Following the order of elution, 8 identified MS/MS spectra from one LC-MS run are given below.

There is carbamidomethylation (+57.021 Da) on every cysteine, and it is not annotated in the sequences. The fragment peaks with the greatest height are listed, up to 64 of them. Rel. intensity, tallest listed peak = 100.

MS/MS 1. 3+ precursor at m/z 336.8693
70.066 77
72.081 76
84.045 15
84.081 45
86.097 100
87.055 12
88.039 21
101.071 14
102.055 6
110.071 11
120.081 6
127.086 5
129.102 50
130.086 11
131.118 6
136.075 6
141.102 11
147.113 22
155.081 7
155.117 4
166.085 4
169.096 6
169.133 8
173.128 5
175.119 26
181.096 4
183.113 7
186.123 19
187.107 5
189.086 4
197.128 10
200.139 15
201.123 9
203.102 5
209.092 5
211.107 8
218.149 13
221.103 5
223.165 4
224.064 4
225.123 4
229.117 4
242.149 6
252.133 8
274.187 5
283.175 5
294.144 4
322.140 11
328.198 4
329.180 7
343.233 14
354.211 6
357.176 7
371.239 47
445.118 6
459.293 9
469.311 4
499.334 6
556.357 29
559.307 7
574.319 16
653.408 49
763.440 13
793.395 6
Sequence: NLQPGKPVR
How sure: 99%
Explained intensity: 63%
Neutral mass: 1007.586 Da
Fragment matches:
70.07: immonium P
72.08: immonium V
84.05: immonium Q-NH3
84.08: immonium K-NH3
86.10: immonium L/I
87.06: a1
101.07: immonium Q
127.09: int(PG-CO)
155.08: int(PG)
169.13: int(PV-CO)
175.12: y1
186.12: y3^2
197.13: int(PV)
200.14: a2
211.11: b2-NH3
242.15: int(LQ)
274.19: y2
283.18: int(PGK)
328.20: a3
354.21: y3-NH3
371.24: y3
499.33: y4
556.36: y5
653.41: y6

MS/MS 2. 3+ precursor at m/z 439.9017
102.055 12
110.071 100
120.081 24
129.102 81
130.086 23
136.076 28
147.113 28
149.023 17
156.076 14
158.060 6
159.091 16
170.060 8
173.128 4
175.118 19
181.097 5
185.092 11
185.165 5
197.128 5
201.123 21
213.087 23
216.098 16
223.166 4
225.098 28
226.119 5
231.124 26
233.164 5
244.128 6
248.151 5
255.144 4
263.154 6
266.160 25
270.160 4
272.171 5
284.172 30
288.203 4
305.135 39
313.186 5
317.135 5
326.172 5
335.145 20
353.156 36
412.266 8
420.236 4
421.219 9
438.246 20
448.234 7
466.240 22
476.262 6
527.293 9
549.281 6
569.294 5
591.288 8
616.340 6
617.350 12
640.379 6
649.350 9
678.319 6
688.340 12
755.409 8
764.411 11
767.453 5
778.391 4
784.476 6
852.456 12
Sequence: HSQIPDIDKHK
How sure: 99%
Explained intensity: 51%
Neutral mass: 1316.683 Da
Fragment matches:
110.07: immonium H
129.10: y1-H2O
130.09: y1-NH3
147.11: y1
225.10: b2
255.14: y4-H2O^2
266.16: y2-H2O
284.17: y2
326.17: int(IPD)
335.15: b3-H2O
353.16: b3
412.27: y3
438.25: a4
448.23: b4-H2O
466.24: b4
527.29: y4
569.29: int(PDIDK)
640.38: y5
678.32: b6
755.41: y6
852.46: y7

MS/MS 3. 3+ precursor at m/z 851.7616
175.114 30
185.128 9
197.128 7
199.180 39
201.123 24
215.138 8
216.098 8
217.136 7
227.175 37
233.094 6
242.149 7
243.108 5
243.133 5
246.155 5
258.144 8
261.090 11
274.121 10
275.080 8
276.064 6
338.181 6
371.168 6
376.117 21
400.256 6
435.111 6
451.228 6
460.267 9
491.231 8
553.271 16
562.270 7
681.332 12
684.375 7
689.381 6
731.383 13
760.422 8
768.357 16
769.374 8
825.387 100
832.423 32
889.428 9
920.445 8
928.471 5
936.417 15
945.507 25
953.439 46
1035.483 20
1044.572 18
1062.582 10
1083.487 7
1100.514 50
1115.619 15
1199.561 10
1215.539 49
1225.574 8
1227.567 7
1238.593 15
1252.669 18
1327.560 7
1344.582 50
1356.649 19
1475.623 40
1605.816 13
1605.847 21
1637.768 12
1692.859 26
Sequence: TVLCNCLSPAGQHAVITGANSGIGR
How sure: 90%
Explained intensity: 19%
Neutral mass: 2552.263 Da
Fragment matches:
201.12: b2
731.38: y8
832.42: y9
928.47: y10-NH3
945.51: y10
1044.57: y11
1115.62: y12
1252.67: y13
1605.85: y17
1692.86: y18
Looks chimeric with: LLMEDFQGSQSQYR [z=2] - b2 227.18, y2 338.18, y4 553.27, y5 681.33, y6 768.36, y7 825.39, y8 953.44, y10 1215.54, y11 1344.58, y12 1475.62

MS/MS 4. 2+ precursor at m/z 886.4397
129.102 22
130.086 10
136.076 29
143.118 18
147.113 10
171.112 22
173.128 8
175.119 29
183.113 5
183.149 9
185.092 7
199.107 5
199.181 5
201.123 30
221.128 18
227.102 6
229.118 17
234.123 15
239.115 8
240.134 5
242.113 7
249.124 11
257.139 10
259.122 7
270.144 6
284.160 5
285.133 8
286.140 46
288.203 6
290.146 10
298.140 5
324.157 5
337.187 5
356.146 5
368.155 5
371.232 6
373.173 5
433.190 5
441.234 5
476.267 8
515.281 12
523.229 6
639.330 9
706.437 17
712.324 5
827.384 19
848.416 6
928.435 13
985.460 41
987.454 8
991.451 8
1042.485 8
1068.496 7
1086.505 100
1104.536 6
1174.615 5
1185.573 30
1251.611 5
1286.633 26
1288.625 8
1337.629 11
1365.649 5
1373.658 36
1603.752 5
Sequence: GLDLSTVTGTGMYGMIR
How sure: 99%
Explained intensity: 59%
Neutral mass: 1770.865 Da
Fragment matches:
136.08: immonium Y
143.12: a2
171.11: b2
173.13: int(LS-CO)
175.12: y1
183.11: int(LS-H2O)
201.12: int(LS)
229.12: int(LD)
286.14: b3
288.20: y2
476.27: y4
639.33: y5
827.38: y7
928.44: y8
985.46: y9
1068.50: y10-H2O
1086.51: y10
1185.57: y11
1286.63: y12
1373.66: y13

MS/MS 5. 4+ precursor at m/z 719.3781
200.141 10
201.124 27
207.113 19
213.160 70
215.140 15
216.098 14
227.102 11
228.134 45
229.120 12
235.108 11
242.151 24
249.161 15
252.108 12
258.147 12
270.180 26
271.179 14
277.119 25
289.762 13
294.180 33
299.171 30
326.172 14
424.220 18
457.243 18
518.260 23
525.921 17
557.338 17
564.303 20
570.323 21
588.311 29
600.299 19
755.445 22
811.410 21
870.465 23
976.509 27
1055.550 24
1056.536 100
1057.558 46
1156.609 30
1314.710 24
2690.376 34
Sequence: VLGIGALNDFLKDAYEVGEDGKLYFK
How sure: 90%
Explained intensity: 43%
Neutral mass: 2873.483 Da
Fragment matches:
213.16: b2
228.13: int(GIG)
242.15: int(IGA)
270.18: b3
294.18: y2
299.17: int(ALN)
424.22: int(LYF)
457.24: y3
570.32: y4
755.45: y6
870.47: y7
1056.54: y9

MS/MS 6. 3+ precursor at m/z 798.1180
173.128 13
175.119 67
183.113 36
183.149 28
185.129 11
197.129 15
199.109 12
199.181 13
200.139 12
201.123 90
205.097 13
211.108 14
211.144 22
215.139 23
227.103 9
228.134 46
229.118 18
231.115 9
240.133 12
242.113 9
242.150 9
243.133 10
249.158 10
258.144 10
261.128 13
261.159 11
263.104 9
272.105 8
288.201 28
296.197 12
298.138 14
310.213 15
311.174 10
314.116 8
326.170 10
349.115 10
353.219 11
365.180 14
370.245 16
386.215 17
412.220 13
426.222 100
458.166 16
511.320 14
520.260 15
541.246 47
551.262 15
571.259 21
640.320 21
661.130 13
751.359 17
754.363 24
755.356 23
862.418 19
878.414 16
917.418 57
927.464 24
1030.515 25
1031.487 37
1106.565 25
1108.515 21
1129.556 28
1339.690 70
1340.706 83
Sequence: AGVGLLAASSILPLVLYNVDGGHR
How sure: 90%
Explained intensity: 36%
Neutral mass: 2391.332 Da
Fragment matches:
175.12: y1
200.14: a3
228.13: b3
310.21: int(PLV)
426.22: y4
511.32: b6
541.25: y5
640.32: y6
754.36: y7
917.42: y8
1030.52: y9
1129.56: y10
1339.69: y12

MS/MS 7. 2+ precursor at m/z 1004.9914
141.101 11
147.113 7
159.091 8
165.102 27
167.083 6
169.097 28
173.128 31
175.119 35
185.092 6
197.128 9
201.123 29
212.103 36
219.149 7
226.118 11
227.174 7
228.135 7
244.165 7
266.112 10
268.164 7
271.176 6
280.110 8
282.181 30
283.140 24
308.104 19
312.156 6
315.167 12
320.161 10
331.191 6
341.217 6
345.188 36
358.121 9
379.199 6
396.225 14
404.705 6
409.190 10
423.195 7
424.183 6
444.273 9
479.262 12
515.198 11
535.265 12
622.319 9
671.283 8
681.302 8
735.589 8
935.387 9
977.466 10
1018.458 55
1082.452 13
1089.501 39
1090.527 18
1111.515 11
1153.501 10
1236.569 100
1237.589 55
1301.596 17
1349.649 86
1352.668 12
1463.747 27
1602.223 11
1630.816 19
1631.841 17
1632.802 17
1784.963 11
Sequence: TVNPALLFAFTYFDM[+15.9949]SR
How sure: 90%
Explained intensity: 44%
Neutral mass: 2007.968 Da
Fragment matches:
173.13: a2
175.12: y1
201.12: b2
315.17: b3
345.19: y3-CH4SO
409.19: y3
671.28: y5
935.39: y7
1018.46: y8-CH4SO
1082.45: y8
1089.50: y9-CH4SO
1153.50: y9
1236.57: y10-CH4SO
1349.65: y11-CH4SO
1630.82: y14-CH4SO

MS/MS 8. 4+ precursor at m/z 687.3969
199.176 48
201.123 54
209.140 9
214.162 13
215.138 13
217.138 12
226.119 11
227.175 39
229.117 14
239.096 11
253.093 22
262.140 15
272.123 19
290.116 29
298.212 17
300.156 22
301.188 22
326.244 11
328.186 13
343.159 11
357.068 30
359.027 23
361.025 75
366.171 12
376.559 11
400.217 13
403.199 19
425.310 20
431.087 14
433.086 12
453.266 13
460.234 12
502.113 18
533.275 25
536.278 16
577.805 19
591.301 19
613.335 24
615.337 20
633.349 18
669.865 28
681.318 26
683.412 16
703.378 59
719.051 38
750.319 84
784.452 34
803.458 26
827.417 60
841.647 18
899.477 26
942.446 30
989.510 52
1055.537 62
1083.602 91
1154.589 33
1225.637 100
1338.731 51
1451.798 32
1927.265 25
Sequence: LAVGDKVTLADLVLIAVIDHVTDLDK
How sure: 90%
Explained intensity: 42%
Neutral mass: 2745.558 Da
Fragment matches:
262.14: y2
272.12: int(VGD)
298.21: int(LIA)
300.16: int(LAD)
326.24: int(LVL)
328.19: int(DLV)
343.16: int(AVGD)
400.22: int(VGDK)
577.81: y10^2
591.30: y5
613.34: y11^2
669.87: y12^2
683.41: b7
784.45: b8
827.42: y7
942.45: y8
1055.54: y9
1083.60: b11
1154.59: y10
1225.64: y11
1338.73: y12
1451.80: y13

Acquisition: The sample was prepared from Schistosoma mansoni. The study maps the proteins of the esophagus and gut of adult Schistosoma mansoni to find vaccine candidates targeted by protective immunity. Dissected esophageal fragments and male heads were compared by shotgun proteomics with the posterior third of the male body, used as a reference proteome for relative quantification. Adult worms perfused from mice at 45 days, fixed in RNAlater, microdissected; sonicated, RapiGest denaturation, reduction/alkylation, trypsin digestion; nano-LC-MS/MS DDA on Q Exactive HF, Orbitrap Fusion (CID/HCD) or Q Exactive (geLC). Protein digestion was performed with trypsin.